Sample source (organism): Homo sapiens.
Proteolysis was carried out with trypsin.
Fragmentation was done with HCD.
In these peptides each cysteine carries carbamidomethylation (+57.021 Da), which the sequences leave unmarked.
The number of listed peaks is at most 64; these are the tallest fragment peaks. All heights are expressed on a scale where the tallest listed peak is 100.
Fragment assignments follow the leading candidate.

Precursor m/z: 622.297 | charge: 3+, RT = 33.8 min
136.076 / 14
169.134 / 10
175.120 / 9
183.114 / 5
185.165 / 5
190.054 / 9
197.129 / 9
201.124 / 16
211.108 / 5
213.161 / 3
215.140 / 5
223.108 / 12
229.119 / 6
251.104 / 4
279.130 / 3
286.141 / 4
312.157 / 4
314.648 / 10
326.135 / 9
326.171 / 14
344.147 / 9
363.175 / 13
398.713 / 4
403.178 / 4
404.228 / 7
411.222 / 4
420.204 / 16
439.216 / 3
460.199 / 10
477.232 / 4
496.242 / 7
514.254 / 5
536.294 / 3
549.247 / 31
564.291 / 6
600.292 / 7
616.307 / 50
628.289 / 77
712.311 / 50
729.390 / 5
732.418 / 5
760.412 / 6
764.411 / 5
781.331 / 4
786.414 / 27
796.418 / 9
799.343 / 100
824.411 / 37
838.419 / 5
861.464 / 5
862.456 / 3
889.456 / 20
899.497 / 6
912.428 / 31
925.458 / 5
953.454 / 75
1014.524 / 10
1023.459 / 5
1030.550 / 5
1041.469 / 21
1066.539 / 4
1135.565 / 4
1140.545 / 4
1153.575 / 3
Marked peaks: 136.076: immonium Y | 169.134: internal-PV-CO | 175.120: y1 | 183.114: internal-IS-H2O | 190.054: b1 | 197.129: internal-PV | 201.124: internal-IS | 211.108: internal-VE-H2O | 223.108: internal-SY-CO | 229.119: internal-VE | 251.104: internal-SY | 279.130: b4²⁺ | 314.648: b5²⁺ | 326.171: internal-PVE | 363.175: b6²⁺ | 403.178: y3-NH3 | 420.204: y3 | 460.199: b3 | 477.232: b8²⁺ | 549.247: y4 | 564.291: b5-CH4SO | 600.292: a5 | 628.289: b5 | 712.311: y5 | 760.412: b7-CH4SO | 781.331: y6-H2O | 796.418: a7 | 799.343: y6 | 824.411: b7 | 838.419: y14²⁺ | 889.456: b8-CH4SO | 912.428: y7 | 925.458: a8 | 953.454: b8 | 1023.459: y8-H2O | 1041.469: y8 | 1066.539: b9 | 1135.565: b10-H2O | 1140.545: y9 | 1153.575: b10
Proposed sequence: (ac)-M(ox)NRPAPVEISYENMR
Chance of being right: 99%
Modifications: acetylation on the N-terminus and oxidation on M1 | Theoretical neutral mass: 1863.8608 Da | Matched intensity: 78% | Protein's organism: Homo sapiens | Observed mass: 1863.869 Da